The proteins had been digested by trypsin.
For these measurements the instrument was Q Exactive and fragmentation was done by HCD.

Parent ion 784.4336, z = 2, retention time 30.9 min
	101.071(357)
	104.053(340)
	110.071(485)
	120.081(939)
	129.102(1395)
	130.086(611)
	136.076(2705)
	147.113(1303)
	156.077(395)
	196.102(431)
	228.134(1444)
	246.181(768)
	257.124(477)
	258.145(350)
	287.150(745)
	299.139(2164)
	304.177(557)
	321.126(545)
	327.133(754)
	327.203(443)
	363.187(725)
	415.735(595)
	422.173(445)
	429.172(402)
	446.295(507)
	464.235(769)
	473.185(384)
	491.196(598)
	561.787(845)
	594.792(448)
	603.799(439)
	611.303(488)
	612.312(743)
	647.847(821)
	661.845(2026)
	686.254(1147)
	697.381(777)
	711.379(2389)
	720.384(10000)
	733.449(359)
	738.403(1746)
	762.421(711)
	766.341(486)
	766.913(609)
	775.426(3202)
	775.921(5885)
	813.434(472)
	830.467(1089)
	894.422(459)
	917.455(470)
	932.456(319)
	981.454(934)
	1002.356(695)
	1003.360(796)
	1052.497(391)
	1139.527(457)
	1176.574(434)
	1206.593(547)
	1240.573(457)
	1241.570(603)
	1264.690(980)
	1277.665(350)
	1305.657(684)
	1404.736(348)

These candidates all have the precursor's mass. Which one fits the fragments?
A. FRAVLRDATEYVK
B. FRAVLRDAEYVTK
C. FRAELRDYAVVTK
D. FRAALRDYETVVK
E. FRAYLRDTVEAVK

Answer: D
The number of matched b and y ions is 6 for A, 4 for B, 6 for C, 12 for D and 6 for E.

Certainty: 99%
Labelled peaks: 120.081 imm F | 129.102 y1-H2O | 130.086 y1-NH3 | 136.076 imm Y | 147.113 y1 | 246.181 y2 | 287.150 b2-NH3 | 304.177 b2 | 415.735 b7++ | 446.295 y4 | 561.787 b9++ | 603.799 b10-NH3++ | 612.312 b10++ | 661.845 b11++ | 711.379 b12++ | 738.403 y6 | 775.426 parent-H2O++ | 775.921 parent-NH3++ | 813.434 b7-NH3 | 830.467 b7 | 1206.593 b10-NH3 | 1264.690 y11 | 1305.657 b11-NH3 | 1404.736 b12-NH3
Likely interfering peptide: YYTSASGDEM[Oxidation]VSLK, 2+, precursor 783.85. Ions: 327.133 b2 | 894.422 y8 | 981.454 y9 | 1052.497 y10 | 1139.527 y11 | 1240.573 y12